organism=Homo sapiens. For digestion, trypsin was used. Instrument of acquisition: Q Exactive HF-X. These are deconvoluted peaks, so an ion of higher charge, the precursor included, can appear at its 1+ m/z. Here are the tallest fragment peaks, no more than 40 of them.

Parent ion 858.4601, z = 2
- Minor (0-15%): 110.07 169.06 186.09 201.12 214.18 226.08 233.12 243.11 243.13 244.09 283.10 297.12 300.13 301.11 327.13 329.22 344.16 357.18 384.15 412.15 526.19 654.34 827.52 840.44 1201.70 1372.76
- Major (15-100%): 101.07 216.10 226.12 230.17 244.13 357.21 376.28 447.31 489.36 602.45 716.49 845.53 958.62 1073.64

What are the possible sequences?
TNQGNQDLENLIK[+229.1629]
Estimated confidence: 99%

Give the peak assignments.
101.07 [imm Q], 186.09 [int(QG)], 216.10 [b2], 230.17 [cleaved tag], 243.11 [int(NQ)], 243.13 [int(LE)], 244.09 [int(QD)], 300.13 [int(NQG)], 327.13 [b3-NH3], 344.16 [b3], 357.18 [int(QDL)], 376.28 [y1], 384.15 [b4-NH3], 489.36 [y2], 602.45 [y3], 716.49 [y4], 827.52 [y5-H2O], 845.53 [y5], 958.62 [y6], 1073.64 [y7], 1201.70 [y8], 1372.76 [y10]

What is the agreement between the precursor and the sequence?
The mass error is +0.2 ppm, as the calculated m/z is 858.4599.

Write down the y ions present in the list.
y1, y2, y3, y4, y5, y6, y7, y8 and y10.

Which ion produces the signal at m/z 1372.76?
The peak at m/z 1372.76 belongs to y10, i.e. the last 10 residues (GNQDLENLIK), charge 1+.

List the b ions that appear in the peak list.
b2 and b3.